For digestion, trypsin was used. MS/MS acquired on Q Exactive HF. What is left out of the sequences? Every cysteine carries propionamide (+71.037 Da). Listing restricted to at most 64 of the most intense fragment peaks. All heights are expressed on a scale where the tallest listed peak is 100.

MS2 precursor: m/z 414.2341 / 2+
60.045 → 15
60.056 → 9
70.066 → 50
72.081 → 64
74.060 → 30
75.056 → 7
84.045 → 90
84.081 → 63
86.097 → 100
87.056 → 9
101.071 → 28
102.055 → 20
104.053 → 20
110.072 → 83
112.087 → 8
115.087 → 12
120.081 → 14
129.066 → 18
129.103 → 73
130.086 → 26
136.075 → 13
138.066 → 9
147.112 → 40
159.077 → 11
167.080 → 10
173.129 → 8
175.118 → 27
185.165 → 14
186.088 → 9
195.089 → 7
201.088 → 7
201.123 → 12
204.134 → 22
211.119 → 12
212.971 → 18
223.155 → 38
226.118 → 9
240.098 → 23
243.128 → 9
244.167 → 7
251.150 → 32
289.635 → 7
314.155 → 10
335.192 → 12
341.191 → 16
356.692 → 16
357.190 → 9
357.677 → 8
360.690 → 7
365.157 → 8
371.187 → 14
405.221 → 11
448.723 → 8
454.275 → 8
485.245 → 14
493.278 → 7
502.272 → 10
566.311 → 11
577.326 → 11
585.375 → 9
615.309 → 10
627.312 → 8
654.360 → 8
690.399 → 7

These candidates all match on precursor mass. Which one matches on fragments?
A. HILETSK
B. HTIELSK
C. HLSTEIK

A, sequence HILETSK.

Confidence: good
Assigned peaks: imm. S 60.045; imm. T 74.060; imm. E-H2O 84.045; imm. K-NH3 84.081; imm. L/I 86.097; imm. E 102.055; imm. H 110.072; y1-H2O 129.103; y1-NH3 130.086; y1 147.112; a2 223.155; b2 251.150; y3 335.192; b4 493.278; y5 577.326; y6 690.399